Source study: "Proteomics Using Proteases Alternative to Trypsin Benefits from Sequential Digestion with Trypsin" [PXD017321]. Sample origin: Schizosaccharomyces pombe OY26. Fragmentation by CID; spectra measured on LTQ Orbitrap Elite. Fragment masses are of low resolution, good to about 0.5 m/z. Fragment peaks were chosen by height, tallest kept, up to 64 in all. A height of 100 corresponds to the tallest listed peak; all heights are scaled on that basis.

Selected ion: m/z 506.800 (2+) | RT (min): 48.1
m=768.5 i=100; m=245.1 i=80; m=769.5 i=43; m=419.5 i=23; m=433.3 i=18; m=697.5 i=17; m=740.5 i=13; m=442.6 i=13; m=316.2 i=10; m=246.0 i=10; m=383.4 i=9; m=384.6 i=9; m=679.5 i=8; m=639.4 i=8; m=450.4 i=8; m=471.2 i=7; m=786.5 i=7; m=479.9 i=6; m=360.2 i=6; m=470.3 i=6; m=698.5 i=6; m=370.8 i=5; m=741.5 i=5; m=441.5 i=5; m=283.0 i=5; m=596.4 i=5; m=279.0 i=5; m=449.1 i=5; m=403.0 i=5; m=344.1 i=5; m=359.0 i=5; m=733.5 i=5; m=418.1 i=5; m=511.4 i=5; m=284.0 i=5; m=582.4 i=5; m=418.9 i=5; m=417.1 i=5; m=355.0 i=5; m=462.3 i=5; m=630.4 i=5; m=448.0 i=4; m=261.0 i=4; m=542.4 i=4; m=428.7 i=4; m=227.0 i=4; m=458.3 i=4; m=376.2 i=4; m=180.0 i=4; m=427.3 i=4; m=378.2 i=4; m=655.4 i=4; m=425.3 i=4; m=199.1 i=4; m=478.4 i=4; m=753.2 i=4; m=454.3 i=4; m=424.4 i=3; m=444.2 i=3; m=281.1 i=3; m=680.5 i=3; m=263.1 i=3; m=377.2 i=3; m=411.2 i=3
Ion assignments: [(245.1, "y2"), (316.2, "y3"), (630.4, "y5"), (786.5, "y6"), (383.4, "b3"), (511.4, "b4"), (697.5, "b5"), (768.5, "b6"), (433.3, "b7^2"), (679.5, "b5-H2O"), (740.5, "a6"), (698.5, "b5 isotope"), (769.5, "b6 isotope")]
Plausible peptides:
  IIRKWAPE [99%]
PTMs: none | Formula: C48H77N13O11 | Calculated monoisotopic mass: 1011.5866 Da | Explained intensity: 54% | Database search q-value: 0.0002 | From protein: Serine--tRNA ligase, cytoplasmic (SPAC29A4.15, O14018) | Residues: 127-134 | Organism: Schizosaccharomyces pombe | Neutral mass: 1011.585 Da | Residues the ladder does not order: none